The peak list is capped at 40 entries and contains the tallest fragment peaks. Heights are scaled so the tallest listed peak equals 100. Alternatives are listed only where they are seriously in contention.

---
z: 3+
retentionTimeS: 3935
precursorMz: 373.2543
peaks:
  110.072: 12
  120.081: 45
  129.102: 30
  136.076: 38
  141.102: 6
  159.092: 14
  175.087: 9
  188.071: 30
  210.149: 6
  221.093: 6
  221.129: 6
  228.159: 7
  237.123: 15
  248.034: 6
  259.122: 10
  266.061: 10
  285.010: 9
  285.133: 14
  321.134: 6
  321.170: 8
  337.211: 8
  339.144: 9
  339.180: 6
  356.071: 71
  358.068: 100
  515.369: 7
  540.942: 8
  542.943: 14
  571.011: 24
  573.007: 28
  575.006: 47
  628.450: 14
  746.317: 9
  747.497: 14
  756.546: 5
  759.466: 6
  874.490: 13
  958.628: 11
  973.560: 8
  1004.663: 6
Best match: LTFKLVRKI
Certainty: 90%
Formula: C54H96N14O11
Error: +2.5 ppm
Matched intensity: 11%
Bond coverage: 4 of 8
Protein: Mediator of RNA polymerase II transcription subunit 23 (MED23, Q9ULK4)
Residues: 117-125
Order not shown by the fragments: T2-F3, V6-I9
Fragment assignments:
* 515.37 = y4
* 628.45 = y5
* 756.55 = y6
* 1004.66 = y8
* 120.08 = imm. F

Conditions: The biological source of the sample is Homo sapiens. Recorded for this sample: material: primary tumor tissue (colon); clinical group: colorectal adenocarcinoma; extract: HLA class I peptides (W6/32 immunoprecipitation). A protease was not used on the sample before the peptides were measured. Run on Orbitrap Ascend.